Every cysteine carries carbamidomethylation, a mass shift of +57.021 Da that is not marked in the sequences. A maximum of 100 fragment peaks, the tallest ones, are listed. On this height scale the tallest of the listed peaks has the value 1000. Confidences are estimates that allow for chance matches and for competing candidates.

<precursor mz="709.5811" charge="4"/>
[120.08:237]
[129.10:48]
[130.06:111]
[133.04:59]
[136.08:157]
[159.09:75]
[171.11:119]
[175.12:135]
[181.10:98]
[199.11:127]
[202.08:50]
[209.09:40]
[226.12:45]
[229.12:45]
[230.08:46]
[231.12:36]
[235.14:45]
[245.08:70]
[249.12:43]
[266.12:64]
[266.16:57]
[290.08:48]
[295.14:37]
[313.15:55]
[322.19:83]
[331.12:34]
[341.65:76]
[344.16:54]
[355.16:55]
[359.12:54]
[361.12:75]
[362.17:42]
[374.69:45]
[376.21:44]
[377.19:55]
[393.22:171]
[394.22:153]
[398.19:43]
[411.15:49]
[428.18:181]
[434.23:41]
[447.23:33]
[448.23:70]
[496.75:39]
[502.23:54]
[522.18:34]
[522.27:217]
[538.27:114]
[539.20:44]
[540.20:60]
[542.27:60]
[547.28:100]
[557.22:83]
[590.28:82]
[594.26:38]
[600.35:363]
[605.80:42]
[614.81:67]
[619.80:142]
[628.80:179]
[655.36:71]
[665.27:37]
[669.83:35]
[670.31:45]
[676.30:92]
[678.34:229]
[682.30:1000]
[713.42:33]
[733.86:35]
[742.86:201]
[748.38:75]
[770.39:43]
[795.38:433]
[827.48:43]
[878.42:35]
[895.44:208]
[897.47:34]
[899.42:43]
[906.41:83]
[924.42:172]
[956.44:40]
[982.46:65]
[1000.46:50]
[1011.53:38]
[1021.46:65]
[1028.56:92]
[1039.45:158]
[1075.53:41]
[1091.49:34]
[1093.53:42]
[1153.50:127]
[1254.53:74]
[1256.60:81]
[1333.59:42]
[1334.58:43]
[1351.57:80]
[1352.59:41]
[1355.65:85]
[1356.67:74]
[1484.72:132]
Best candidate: KHQPQEFPTYVEPTNDEICEAFR (99%)
Bonds covered: 19 of 22
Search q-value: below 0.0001
Measured neutral mass: 2834.295 Da
Cleavage: one end was not made by the enzyme
Peak labels:
120.08: immonium F
133.04: immonium C(cam)
136.08: immonium Y
171.11: int. PT-CO
175.12: y1
181.10: int. PT-H2O
199.11: int. PT
202.08: int. ND-CO
226.12: int. QP
229.12: int. VE
230.08: int. ND
245.08: int. DE
266.12: int. HQ
266.16: b2
290.08: int. CE
295.14: int. PTN-H2O
313.15: int. PTN
322.19: y2
331.12: int. TND
341.65: y5++
344.16: int. PTY-H2O
355.16: int. PQE
359.12: int. NDE
361.12: int. CEA
362.17: int. PTY
374.69: b6++
376.21: b3-H2O
377.19: b3-NH3
393.22: y3
394.22: b3
398.19: y6++
428.18: int. PTND
448.23: b7++
496.75: b8++
502.23: int. PQEF
522.27: y4
538.27: b9-H2O++
547.28: b9++
557.22: int. PTNDE
590.28: int. PTYVE
619.80: b10-H2O++
628.80: b10++
665.27: y5-NH3
669.83: b11-NH3++
676.30: y11++
678.34: b11++
682.30: y5
733.86: b12-H2O++
742.86: b12++
748.38: b6
795.38: y6
878.42: b7-NH3
895.44: b7
906.41: y7-H2O
924.42: y7
956.44: b16++
1039.45: y8
1075.53: b9-H2O
1093.53: b9
1153.50: y9
1254.53: y10
1256.60: b10
1333.59: y11-H2O
1334.58: y11-NH3
1484.72: b12

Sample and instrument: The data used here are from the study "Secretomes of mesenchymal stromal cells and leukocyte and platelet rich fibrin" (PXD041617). The specimen is from Homo sapiens. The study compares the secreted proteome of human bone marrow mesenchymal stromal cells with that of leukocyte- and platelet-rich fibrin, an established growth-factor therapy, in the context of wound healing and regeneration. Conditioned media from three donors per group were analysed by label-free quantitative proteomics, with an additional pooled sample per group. The peptides result from digestion with trypsin. Setup: LTQ Orbitrap Elite, HCD.